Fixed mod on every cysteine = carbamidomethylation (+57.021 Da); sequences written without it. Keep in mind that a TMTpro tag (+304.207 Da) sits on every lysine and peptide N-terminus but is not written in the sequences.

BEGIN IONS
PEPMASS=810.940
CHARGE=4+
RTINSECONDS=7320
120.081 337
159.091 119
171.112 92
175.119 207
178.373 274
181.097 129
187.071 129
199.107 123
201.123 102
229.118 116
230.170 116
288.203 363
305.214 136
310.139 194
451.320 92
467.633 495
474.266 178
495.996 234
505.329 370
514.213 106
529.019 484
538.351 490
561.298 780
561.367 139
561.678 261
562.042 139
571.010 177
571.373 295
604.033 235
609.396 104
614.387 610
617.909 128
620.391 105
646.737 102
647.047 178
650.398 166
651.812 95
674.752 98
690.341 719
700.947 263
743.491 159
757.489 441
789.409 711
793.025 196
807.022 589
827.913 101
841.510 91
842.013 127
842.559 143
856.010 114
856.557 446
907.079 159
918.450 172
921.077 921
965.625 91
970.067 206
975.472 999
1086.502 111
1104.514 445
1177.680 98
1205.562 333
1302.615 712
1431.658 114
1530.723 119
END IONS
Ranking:
  LKDRLPS(ph)IVVEPTEGEVESGELR	0.99
Elemental formula: C126[13C]14H237N32[15N]4O48P
Monoisotopic mass: 3239.7300 Da
Bond coverage: 16 of 22
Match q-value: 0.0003
Measured neutral mass: 3239.731 Da
Residues whose order the peaks leave open: L1-D3, P6-V9, G20-E21
Peaks accounted for: 175.12 is y1 | 288.20 is y2 | 474.27 is y4 | 561.30 is y5 | 690.34 is y6 | 789.41 is y7 | 918.45 is y8 | 975.47 is y9 | 1104.51 is y10 | 1205.56 is y11 | 1302.62 is y12 | 651.81 is y12++ | 1431.66 is y13 | 1530.72 is y14 | 965.63 is b3 | 561.37 is b4++ | 617.91 is b5++ | 856.01 is b9++ | 571.01 is b9+++ | 604.03 is b10+++ | 970.07 is b11++ | 647.05 is b11+++ | 1086.50 is y10-H2O | 609.40 is b5-NH3++ | 700.95 is b7-H3PO4++ | 757.49 is b8-H3PO4++ | 807.02 is b9-H3PO4++ | 856.56 is b10-H3PO4++ | 921.08 is b11-H3PO4++ | 1177.68 is b16-H3PO4++ | 171.11 is int PT-CO | 181.10 is int PT-H2O | 187.07 is int EG | 199.11 is int PT | 201.12 is int VE-CO | 229.12 is int VE | 514.21 is int PTEGE | 305.21 is cleaved tag

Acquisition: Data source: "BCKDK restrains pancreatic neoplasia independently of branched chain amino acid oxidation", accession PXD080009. In terms of species, the sample is from Mus musculus. Sample details: material: pancreas tissue; extract: phosphopeptide enrichment (Fe-NTA). Digestion enzyme: trypsin. Tandem mass spectra were obtained on Orbitrap Fusion Lumos by means of HCD fragmentation.